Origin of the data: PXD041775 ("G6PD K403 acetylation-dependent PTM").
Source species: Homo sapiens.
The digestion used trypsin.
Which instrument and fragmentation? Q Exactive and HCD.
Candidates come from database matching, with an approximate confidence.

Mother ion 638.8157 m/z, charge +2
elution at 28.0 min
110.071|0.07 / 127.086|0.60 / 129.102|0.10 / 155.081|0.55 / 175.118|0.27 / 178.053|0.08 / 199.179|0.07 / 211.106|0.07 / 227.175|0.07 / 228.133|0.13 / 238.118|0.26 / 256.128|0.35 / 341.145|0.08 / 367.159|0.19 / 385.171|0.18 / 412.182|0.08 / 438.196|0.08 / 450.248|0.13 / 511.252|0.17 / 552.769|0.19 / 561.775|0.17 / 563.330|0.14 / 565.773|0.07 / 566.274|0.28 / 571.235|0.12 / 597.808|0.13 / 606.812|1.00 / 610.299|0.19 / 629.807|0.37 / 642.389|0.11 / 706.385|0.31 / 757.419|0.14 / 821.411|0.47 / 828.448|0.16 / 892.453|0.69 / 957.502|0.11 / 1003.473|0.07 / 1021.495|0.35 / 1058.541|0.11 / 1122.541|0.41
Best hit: GPTEADE[+14.0157]LM[+15.9949]KR, probable, 90%
Modified residues: methylation on E7 and oxidation on M9 | Chemical formula: C52H89N15O20S | Calculated monoisotopic mass: 1275.6129 Da | Protein: Glucose-6-phosphate 1-dehydrogenase (G6PD, P11413) | Location: 488-498 | Species: Homo sapiens | Precursor neutral mass: 1275.617 Da
Fragment annotation: 175.118 -> y1, 450.248 -> y3, 563.330 -> y4, 706.385 -> y5, 821.411 -> y6, 892.453 -> y7, 1021.495 -> y8, 511.252 -> y8^2+, 1122.541 -> y9, 561.775 -> y9^2+, 610.299 -> y10^2+, 155.081 -> b2, 256.128 -> b3, 385.171 -> b4, 571.235 -> b6, 642.389 -> y5-CH4SO, 757.419 -> y6-CH4SO, 957.502 -> y8-CH4SO, 1058.541 -> y9-CH4SO, 552.769 -> y9-H2O^2+, 238.118 -> b3-H2O, 367.159 -> b4-H2O, 438.196 -> b5-H2O, 127.086 -> a2, 228.133 -> a3, 606.812 -> prec-CH4SO^2+, 629.807 -> prec-H2O^2+